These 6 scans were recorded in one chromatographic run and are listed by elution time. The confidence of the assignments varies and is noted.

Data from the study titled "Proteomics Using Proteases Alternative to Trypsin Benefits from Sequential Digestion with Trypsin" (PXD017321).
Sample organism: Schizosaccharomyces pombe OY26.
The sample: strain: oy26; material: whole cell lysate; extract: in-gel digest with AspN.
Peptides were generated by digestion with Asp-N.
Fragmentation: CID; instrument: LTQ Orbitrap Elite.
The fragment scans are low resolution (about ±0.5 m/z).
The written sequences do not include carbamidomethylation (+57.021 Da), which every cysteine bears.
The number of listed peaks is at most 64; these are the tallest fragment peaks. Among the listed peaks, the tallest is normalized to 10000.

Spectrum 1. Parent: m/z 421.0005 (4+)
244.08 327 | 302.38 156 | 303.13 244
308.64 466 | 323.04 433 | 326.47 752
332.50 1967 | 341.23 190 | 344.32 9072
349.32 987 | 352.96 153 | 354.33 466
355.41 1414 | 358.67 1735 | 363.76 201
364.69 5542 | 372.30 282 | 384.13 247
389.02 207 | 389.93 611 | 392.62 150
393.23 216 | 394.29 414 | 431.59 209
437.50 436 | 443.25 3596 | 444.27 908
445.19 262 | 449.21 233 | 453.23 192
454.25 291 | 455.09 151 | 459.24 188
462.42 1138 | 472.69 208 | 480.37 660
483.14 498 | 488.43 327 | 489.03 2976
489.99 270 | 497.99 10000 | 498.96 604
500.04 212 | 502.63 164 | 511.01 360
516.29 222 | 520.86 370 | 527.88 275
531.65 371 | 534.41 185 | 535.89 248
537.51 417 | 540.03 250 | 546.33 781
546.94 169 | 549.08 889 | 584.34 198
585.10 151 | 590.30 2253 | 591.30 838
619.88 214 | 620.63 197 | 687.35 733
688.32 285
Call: APKSKKVAPSPFAQPK
ID confidence: 0.99
Alternative assignments: nothing close
PTMs: none
Mass error: +0.4 ppm
Measured neutral mass: 1679.973 Da
Cleavage: one end was not made by the enzyme
Identified fragments:
244.08	y2
332.50	b10^3
344.32	y6^2
364.69	b11^3
372.30	y3
384.13	b4
443.25	y4
444.27	y4 iso1
462.42	y13^3
489.03	b10-18^2
497.99	b10^2
590.30	y5
591.30	y5 iso1
687.35	y6
688.32	y6 iso1

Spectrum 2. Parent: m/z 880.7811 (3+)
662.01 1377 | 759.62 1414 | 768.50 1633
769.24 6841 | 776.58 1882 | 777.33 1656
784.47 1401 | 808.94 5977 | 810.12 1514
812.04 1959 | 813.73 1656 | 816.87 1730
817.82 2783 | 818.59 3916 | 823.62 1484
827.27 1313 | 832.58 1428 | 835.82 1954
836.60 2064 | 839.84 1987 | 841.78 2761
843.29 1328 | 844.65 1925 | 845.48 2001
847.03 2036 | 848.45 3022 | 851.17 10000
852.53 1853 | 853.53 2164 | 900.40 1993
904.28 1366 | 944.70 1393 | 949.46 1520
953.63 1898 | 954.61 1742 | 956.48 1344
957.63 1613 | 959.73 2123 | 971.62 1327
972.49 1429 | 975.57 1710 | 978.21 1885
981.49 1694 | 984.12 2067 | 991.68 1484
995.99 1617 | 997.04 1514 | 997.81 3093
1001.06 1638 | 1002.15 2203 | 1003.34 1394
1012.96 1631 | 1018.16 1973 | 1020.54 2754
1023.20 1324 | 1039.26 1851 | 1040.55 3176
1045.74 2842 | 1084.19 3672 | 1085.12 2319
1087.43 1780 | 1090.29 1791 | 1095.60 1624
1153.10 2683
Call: DVFVTKAWKKSFDGGEQSGVHFVA selected as M+1
ID confidence: 0.70
Alternative assignments: nothing close
Measured neutral mass: 2639.321 Da (M+1 peak)
Identified fragments:
847.03	y16^2
851.17	b23^3
975.57	y18^2
1084.19	b20^2
1087.43	y11
1090.29	y20^2

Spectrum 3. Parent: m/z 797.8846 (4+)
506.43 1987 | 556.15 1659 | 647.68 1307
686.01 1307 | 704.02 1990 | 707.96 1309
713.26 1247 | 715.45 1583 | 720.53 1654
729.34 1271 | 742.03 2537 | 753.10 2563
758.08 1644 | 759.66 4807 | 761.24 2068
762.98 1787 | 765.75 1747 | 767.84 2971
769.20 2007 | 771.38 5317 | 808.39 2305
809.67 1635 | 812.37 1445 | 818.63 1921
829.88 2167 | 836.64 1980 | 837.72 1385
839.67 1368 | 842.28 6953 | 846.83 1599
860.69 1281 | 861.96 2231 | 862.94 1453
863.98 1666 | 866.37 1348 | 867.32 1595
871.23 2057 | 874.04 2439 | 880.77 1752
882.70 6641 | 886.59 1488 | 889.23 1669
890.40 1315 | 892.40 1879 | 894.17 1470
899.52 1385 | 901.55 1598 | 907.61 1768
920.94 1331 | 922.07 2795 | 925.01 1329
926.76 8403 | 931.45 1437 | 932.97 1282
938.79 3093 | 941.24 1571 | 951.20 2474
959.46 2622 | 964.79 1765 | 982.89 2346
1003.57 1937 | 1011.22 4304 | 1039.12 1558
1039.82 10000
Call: DDLNRVVQAVGGSIQSTCSNIEEKHLGTC selected as M+1
ID confidence: 0.85
Alternative assignments: nothing close
PTMs: only the fixed ones
Measured neutral mass: 3187.509 Da (M+1 peak)
Identified fragments:
506.43	b9^2
713.26	b6 or b14^2
715.45	y6
812.37	b7
818.63	y14^2
871.23	b17^2
882.70	y15^2
938.79	y16^2
1011.22	y18^2
1039.82	y19^2

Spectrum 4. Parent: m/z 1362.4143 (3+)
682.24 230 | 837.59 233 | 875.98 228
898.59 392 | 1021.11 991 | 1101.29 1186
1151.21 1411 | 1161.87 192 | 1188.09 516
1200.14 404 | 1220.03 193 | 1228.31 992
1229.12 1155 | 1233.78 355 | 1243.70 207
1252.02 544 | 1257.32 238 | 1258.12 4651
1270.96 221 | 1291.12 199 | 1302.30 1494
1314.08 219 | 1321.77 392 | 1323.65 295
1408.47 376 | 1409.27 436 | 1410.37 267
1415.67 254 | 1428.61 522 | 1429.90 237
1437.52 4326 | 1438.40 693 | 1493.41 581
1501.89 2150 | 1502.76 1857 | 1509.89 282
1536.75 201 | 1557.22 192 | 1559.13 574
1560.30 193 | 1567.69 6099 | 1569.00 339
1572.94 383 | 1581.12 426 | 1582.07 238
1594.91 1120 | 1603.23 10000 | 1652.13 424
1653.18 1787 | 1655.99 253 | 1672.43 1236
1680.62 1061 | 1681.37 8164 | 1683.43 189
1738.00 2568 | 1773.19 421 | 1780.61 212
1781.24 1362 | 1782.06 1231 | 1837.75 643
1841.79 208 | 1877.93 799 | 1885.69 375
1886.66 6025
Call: DVVPLSLGVAMEGNVFGVVCPRN(deam)TPIPTIKKRTFTTVA
ID confidence: 0.45
Alternative assignments: DVVPLSLGVAMEGN(deam)VFGVVCPRNTPIPTIKKRTFTTVA - 0.45
Measured neutral mass: 4084.221 Da
Identified fragments for the first candidate:
837.59	y15^2
1151.21	y20^2
1188.09	y33^3
1229.12	y22^2
1257.32	b24^2
1258.12	y35^3
1409.27	y25^2
1437.52	y26^2
1493.41	y27-18^2
1567.69	y28^2
1572.94	y14
1603.23	y29^2
1653.18	y30^2
1655.99	y15-18
1672.43	y31-18^2
1681.37	y31^2
1738.00	y32^2
1781.24	y33^2
1886.66	y35^2

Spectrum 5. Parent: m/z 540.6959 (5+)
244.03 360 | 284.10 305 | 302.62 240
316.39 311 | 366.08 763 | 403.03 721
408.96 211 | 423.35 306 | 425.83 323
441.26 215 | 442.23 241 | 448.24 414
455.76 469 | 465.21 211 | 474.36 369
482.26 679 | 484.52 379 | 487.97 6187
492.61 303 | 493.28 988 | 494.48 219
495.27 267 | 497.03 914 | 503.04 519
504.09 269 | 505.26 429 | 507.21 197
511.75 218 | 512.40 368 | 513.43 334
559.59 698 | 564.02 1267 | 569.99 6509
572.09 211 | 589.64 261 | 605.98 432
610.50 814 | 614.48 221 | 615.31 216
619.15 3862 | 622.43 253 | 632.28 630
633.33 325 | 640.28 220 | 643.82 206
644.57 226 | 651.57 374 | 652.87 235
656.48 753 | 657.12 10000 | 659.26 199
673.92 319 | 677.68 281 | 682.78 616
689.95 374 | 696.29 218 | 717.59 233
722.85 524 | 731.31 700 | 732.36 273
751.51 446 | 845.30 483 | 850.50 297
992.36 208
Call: DQGFSPVNFVFPWLPLPRNRRR selected as M+1
ID confidence: 0.90
Alternative assignments: nothing close
PTMs: none
Measured neutral mass: 2698.443 Da (M+1 peak)
Identified fragments:
244.03	b2
448.24	b4
487.97	y11^3
497.03	b9^2
569.99	y13^3
632.28	b6
633.33	b6 iso1
657.12	y15^3
731.31	b7
732.36	b7 iso1
992.36	b9

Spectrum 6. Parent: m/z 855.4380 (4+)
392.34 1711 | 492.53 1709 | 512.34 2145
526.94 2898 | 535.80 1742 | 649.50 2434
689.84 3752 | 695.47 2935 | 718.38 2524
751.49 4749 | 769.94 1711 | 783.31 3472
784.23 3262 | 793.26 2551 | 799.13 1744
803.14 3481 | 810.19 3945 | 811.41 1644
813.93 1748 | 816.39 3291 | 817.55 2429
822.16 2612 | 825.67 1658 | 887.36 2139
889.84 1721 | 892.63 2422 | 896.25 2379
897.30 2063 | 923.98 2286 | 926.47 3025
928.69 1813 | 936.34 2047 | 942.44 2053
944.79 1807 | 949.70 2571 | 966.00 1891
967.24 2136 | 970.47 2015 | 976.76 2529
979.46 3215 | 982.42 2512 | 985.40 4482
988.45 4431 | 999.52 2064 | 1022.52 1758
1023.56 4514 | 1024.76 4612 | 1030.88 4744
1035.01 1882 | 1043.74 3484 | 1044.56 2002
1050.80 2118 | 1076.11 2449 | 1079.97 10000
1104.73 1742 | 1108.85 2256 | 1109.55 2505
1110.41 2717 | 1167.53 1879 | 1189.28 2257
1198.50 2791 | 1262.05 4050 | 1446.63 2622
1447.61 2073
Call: DFLRNHISSMMGIEGLHQIAGSPSILRQFY selected as M+1
ID confidence: 0.98
Alternative assignments: nothing close
PTMs: none
Measured neutral mass: 3417.723 Da (M+1 peak)
Identified fragments:
392.34	b6^2
492.53	b8^2
512.34	y8^2
535.80	b9^2
689.84	b18^3
695.47	b12^2
783.31	b6
799.13	b22^3
816.39	b14^2
896.25	b7
926.47	y7
1023.56	y8
1030.88	b28^3
1043.74	y19^2
1109.55	y20^2
1110.41	y9
1167.53	y10
1189.28	b22-18^2
1198.50	b22^2
1262.05	y23^2